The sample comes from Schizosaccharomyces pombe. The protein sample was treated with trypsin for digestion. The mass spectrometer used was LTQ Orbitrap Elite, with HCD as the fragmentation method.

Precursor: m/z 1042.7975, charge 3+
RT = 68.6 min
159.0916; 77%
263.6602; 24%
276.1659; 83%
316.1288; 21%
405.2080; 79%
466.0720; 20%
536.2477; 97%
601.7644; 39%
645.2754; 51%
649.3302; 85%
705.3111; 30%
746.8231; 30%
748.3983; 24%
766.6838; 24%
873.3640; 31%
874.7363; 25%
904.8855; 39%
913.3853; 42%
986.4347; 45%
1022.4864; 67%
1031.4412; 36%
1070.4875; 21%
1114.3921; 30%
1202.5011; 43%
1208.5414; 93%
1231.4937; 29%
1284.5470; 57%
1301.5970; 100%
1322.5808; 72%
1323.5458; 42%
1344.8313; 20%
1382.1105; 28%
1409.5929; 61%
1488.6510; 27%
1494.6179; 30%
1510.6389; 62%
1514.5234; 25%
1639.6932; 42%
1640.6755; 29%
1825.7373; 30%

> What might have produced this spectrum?
WC[Carbamidomethyl]QGINNLTDVWETSNGEC[Carbamidomethyl]NVLMETR
Confidence in the match: high

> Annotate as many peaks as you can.
y2 (276.1659) | y3 (405.2080) | y4 (536.2477) | y5 (649.3302) | y6 (748.3983) | y8 (1022.4864) | y10 (1208.5414) | y11 (1322.5808) | y12 (1409.5929) | y12++ (705.3111) | y13 (1510.6389) | y14 (1639.6932) | y15++ (913.3853) | b5 (645.2754) | b7 (873.3640) | b8 (986.4347) | b11 (1301.5970) | y13-H2O++ (746.8231) | y15-NH3++ (904.8855) | y24-NH3++ (1382.1105) | b9-NH3 (1070.4875) | b11-NH3 (1284.5470) | int. WE (316.1288) | immonium W (159.0916)

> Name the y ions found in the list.
y2, y3, y4, y5, y6, y8, y10, y11, y12, y13, y14 and y15.

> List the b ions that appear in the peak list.
b5, b7, b8 and b11.

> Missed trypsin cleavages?
No.

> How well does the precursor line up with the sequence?
The calculated m/z equals 1042.7953; accordingly, the error equals +2.1 ppm.